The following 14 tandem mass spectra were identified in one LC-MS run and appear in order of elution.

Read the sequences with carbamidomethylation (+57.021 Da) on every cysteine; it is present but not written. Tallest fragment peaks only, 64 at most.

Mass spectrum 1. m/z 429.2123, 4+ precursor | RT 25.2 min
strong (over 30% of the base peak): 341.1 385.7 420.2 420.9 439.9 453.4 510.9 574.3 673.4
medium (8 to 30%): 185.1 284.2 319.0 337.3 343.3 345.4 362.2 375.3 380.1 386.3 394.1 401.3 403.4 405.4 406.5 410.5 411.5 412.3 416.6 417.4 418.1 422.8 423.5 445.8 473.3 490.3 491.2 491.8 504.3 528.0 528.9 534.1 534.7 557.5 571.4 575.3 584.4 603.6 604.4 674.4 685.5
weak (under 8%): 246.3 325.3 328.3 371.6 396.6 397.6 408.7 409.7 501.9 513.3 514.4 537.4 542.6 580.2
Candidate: NKHQWDSKAEDSLR (0.99)
Intensity explained: 20%
Explained peaks: 375.3 y3; 490.3 y4; 453.4 y8^2; 510.9 y9^2; 341.1 y9^3; 380.1 b3; 405.4 b6^2; 501.9 y9-H2O^2; 362.2 b3-H2O; 439.9 b7-H2O^2 or y11-H2O^3

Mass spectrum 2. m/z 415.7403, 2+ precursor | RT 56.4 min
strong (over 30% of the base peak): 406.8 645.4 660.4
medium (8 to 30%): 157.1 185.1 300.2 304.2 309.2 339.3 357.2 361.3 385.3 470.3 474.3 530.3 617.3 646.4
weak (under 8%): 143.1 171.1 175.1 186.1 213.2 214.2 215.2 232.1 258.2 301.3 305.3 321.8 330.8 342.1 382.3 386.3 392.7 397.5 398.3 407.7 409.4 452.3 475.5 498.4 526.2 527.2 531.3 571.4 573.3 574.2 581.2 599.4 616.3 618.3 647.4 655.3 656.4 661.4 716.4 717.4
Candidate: GLSVLEGR (0.99)
Intensity explained: 50%
Explained peaks: 175.1 y1; 232.1 y2; 361.3 y3; 474.3 y4; 573.3 y5; 660.4 y6; 330.8 y6^2; 171.1 b2; 258.2 b3; 357.2 b4; 470.3 b5; 599.4 b6; 157.1 y1-H2O; 339.3 b4-H2O; 452.3 b5-H2O; 143.1 a2; 406.8 prec-H2O^2; 475.5 y4 iso1; 574.2 y5 iso1; 661.4 y6 iso1

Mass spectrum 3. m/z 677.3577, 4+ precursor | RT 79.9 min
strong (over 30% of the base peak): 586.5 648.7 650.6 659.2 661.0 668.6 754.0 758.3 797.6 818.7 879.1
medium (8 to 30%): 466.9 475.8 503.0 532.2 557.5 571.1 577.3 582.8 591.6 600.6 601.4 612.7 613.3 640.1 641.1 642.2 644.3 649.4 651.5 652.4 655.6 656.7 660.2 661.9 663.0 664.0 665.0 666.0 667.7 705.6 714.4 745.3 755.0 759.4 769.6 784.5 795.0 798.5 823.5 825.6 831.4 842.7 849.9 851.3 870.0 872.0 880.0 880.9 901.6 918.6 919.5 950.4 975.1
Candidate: YRETLTSVYSPLPAEKIPADSSPGK (0.90)
Intensity explained: 40%
Explained peaks: 661.0 y7; 758.3 y8; 754.0 y15^2; 797.6 y16^2; 879.1 y17^2; 586.5 y17^3; 851.3 b7; 950.4 b8; 918.6 b16^2; 975.1 b17^2; 650.6 b17^3; 532.2 b4-H2O or y16^3; 648.7 y13^2 or y19^3; 661.9 y7 iso1; 759.4 y8 iso1

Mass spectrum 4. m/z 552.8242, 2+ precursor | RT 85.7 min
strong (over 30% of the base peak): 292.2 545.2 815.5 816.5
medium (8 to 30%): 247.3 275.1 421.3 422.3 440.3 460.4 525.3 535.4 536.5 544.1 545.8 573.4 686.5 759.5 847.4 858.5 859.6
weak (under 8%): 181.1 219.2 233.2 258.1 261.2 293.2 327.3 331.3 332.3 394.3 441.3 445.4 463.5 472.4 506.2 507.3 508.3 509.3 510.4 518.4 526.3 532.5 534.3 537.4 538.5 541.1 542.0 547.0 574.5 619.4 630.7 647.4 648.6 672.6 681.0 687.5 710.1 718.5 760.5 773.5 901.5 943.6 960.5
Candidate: VFVSNLLQGK (0.90)
Intensity explained: 12%
Explained peaks: 332.3 y3; 445.4 y4; 672.6 y6; 759.5 y7; 858.5 y8; 247.3 b2; 773.5 b7; 901.5 b8; 219.2 a2; 544.1 prec-H2O^2; 760.5 y7 iso1

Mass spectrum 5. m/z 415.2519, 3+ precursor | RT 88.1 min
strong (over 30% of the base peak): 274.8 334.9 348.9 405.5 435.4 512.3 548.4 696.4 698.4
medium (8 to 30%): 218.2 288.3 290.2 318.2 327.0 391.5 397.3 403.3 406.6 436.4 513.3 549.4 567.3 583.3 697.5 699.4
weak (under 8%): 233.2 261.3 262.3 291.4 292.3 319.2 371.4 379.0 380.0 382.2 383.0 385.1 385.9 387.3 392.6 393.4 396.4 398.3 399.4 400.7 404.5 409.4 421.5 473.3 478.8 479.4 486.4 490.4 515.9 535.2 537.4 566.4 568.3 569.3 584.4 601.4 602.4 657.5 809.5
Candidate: KVEEPLIFLR (0.99)
Intensity explained: 55%
Explained peaks: 288.3 y2; 435.4 y3; 218.2 y3^2; 548.4 y4; 274.8 y4^2; 486.4 b4; 583.3 b5; 292.3 b5^2; 696.4 b6; 348.9 b6^2; 809.5 b7; 405.5 b7^2; 436.4 y3 iso1; 549.4 y4 iso1; 584.4 b5 iso1; 697.5 b6 iso1

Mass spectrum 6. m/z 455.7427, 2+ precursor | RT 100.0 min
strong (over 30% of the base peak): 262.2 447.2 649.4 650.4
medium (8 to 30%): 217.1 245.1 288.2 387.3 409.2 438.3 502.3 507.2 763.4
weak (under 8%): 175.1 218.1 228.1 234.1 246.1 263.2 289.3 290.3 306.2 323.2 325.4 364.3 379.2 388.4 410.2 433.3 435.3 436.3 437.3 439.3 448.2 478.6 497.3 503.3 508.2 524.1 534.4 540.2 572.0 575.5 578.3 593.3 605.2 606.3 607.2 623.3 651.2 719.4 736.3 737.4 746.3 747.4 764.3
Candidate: FNFDVLR (0.99)
Intensity explained: 85%
Explained peaks: 175.1 y1; 288.2 y2; 387.3 y3; 502.3 y4; 649.4 y5; 325.4 y5^2; 763.4 y6; 262.2 b2; 409.2 b3; 524.1 b4; 623.3 b5; 736.3 b6; 746.3 y6-NH3; 245.1 b2-NH3; 507.2 b4-NH3; 606.3 b5-NH3; 719.4 b6-NH3; 234.1 a2; 447.2 prec-H2O^2; 388.4 y3 iso1; 410.2 b3 iso1; 503.3 y4 iso1; 508.2 b4-NH3 iso1; 607.2 b5-NH3 iso1; 650.4 y5 iso1; 737.4 b6 iso1; 764.3 y6 iso1

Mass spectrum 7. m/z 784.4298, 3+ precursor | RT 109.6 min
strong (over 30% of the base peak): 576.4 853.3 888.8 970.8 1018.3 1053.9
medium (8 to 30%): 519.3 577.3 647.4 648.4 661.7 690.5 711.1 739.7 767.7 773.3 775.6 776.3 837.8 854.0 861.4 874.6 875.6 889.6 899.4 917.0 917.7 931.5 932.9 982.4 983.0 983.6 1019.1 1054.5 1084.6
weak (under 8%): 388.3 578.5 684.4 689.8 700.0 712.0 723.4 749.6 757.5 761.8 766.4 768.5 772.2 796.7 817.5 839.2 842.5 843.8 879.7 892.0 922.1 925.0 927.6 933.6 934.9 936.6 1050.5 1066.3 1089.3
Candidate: VSPGLETPKDVVVVGGGLAGMAAAR (0.99)
Intensity explained: 53%
Explained peaks: 388.3 y4; 519.3 y5; 576.4 y6; 647.4 y7; 817.5 y9; 874.6 y10; 931.5 y11; 690.5 y22^3; 684.4 b7; 661.7 b13^2; 711.1 b14^2; 739.7 b15^2; 796.7 b17^2; 853.3 b18^2; 888.8 b19^2; 917.0 b20^2; 1018.3 b22^2; 1053.9 b23^2; 1089.3 b24^2; 577.3 y6 iso1; 648.4 y7 iso1; 875.6 y10 iso1

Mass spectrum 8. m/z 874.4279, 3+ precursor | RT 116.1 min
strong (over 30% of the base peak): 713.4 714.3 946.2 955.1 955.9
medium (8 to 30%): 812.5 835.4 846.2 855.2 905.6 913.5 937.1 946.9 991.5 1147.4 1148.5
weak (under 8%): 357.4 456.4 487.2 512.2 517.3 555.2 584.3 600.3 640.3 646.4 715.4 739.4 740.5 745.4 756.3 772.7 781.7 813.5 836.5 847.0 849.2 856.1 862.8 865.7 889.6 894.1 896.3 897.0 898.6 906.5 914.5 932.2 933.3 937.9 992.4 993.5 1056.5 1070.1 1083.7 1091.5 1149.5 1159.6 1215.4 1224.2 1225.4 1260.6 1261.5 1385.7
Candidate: EIVGHGEIPYYTDSFTVPCPAIR (0.90)
Intensity explained: 64%
Explained peaks: 456.4 y4; 713.4 y6; 812.5 y7; 913.5 y8; 1147.4 y10; 894.1 y15^2; 835.4 b8; 855.2 b15^2; 905.6 b16^2; 955.1 b17^2; 1083.7 b19^2; 1224.2 b22^2; 846.2 b15-H2O^2; 946.2 b17-H2O^2; 714.3 y6 iso1; 813.5 y7 iso1; 836.5 b8 iso1

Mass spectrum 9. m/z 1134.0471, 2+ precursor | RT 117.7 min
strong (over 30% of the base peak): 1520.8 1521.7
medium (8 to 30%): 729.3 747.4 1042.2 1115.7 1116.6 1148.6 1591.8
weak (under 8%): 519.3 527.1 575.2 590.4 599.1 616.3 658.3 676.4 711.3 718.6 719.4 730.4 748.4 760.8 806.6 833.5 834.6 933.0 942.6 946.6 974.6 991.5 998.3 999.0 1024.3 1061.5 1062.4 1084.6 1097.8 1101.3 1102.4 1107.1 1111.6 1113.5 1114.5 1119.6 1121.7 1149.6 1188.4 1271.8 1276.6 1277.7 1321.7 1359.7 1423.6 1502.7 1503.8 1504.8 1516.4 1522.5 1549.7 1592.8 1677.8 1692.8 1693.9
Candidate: ALSMGDTAPFQSDIDQASSVVK (0.99)
Intensity explained: 74%
Explained peaks: 519.3 y5; 590.4 y6; 718.6 y7; 833.5 y8; 946.6 y9; 1061.5 y10; 1148.6 y11; 1276.6 y12; 1423.6 y13; 1520.8 y14; 1591.8 y15; 1692.8 y16; 933.0 y18^2; 1042.2 y20^2; 575.2 b6; 676.4 b7; 747.4 b8; 991.5 b10; 1119.6 b11; 1321.7 b13; 1549.7 b15; 1677.8 b16; 1503.8 y14-NH3; 658.3 b7-H2O; 729.3 b8-H2O; 748.4 b8 iso1; 834.6 y8 iso1; 1062.4 y10 iso1; 1149.6 y11 iso1; 1277.7 y12 iso1; 1504.8 y14-NH3 iso1; 1521.7 y14 iso1; 1592.8 y15 iso1; 1693.9 y16 iso1

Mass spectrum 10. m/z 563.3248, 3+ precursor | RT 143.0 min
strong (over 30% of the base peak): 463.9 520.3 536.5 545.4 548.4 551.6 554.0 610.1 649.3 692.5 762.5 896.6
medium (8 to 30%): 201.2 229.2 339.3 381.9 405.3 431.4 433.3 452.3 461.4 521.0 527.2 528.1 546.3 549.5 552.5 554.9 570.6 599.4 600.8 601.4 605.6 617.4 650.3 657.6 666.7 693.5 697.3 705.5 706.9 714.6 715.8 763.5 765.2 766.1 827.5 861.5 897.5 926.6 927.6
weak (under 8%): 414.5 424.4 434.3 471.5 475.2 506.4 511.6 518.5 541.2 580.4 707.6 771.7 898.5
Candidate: EQVLFPLVLTSSLNK (0.99)
Intensity explained: 47%
Explained peaks: 461.4 y4; 548.4 y5; 649.3 y6; 762.5 y7; 381.9 y7^2; 861.5 y8; 431.4 y8^2; 536.5 y10^2; 610.1 y11^2; 666.7 y12^2; 617.4 b5; 827.5 b7; 414.5 b7^2; 926.6 b8; 463.9 b8^2; 520.3 b9^2; 714.6 b13^2; 452.3 b4-H2O; 599.4 b5-H2O; 405.3 b7-H2O^2; 511.6 b9-H2O^2; 605.6 b11-H2O^2; 705.5 b13-H2O^2; 549.5 y5 iso1; 650.3 y6 iso1; 763.5 y7 iso1; 927.6 b8 iso1

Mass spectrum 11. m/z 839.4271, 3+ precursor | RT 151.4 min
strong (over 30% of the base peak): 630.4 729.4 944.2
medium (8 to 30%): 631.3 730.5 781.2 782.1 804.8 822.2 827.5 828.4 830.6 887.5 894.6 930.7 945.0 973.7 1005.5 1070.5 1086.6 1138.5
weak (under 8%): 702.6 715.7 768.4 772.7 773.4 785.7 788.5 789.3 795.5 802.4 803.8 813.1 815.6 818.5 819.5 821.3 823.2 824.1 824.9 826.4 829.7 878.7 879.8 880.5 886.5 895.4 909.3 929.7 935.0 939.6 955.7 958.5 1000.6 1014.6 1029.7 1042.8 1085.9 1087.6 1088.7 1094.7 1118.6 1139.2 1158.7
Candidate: AKPYDGDLLLAECDILVPAASER (0.90)
Intensity explained: 42%
Explained peaks: 630.4 y6; 729.4 y7; 1070.5 y10; 973.7 b9; 1086.6 b10; 894.6 b16^2; 944.2 b17^2; 631.3 y6 iso1; 730.5 y7 iso1; 1087.6 b10 iso1

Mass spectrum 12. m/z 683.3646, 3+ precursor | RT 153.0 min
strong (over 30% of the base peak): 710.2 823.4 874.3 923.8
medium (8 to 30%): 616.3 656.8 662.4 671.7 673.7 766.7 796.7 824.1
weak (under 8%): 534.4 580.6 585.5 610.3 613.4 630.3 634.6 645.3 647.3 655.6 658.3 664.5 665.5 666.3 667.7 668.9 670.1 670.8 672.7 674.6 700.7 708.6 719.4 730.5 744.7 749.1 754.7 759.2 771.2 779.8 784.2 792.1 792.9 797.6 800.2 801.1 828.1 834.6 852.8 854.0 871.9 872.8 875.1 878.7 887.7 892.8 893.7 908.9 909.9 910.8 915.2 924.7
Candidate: SDVTNLEEALSESITIAKK (0.90)
Intensity explained: 49%
Explained peaks: 673.7 y6; 710.2 y13^2; 766.7 y14^2; 823.4 y15^2; 874.3 y16^2; 923.8 y17^2; 616.3 y17^3; 630.3 b6; 674.6 y6 iso1

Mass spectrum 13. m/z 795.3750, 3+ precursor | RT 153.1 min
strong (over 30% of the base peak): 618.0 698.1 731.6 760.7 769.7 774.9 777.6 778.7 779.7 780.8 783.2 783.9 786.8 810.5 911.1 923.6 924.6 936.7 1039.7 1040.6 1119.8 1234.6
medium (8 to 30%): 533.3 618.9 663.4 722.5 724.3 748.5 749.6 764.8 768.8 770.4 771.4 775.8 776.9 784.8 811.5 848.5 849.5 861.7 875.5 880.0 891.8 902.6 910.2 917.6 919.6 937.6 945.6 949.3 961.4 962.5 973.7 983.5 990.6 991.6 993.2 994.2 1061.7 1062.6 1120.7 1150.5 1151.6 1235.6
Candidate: SAHVFFTEACPDVLFNELCK (0.90)
Intensity explained: 37%
Explained peaks: 663.4 y5; 810.5 y6; 923.6 y7; 1234.6 y10; 618.0 y10^2; 698.1 y11^2; 848.5 y14^2; 919.6 b8; 990.6 b9; 1150.5 b10; 731.6 b13^2; 861.7 b15^2; 1039.7 b18^2; 1119.8 b19^2; 722.5 b13-H2O^2; 811.5 y6 iso1; 924.6 y7 iso1; 991.6 b9 iso1; 1235.6 y10 iso1

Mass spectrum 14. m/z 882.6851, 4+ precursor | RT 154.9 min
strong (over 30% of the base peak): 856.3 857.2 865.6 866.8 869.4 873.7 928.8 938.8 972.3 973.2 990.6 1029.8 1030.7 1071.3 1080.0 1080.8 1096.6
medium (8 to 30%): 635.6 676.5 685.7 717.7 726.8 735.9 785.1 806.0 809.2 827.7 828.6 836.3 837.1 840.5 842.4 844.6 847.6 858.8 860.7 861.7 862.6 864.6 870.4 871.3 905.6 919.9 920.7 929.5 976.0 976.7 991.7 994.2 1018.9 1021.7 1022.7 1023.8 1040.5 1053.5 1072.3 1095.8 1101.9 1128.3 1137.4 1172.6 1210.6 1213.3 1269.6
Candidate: HTLAGTTDSPCDLTDSPAPTEKEIQFILNEVK (0.90)
Intensity explained: 28%
Explained peaks: 862.6 y7; 990.6 y8; 928.8 y16^2; 972.3 y17^2; 1029.8 y18^2; 1080.0 y19^2; 735.9 b14^2; 837.1 b16^2; 1213.3 b23^2; 1269.6 b24^2; 938.8 b26^3; 844.6 y14^2 or y7-H2O; 991.7 y8 iso1

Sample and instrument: Source organism: Magallana gigas. Recorded for this sample: material: gill mitochondria; extract: phosphoprotein-enriched mitochondrial proteins. Proteins were proteolysed with trypsin. Dissociation method: CID. Low-resolution MS/MS; allow 0.5 m/z on fragment masses.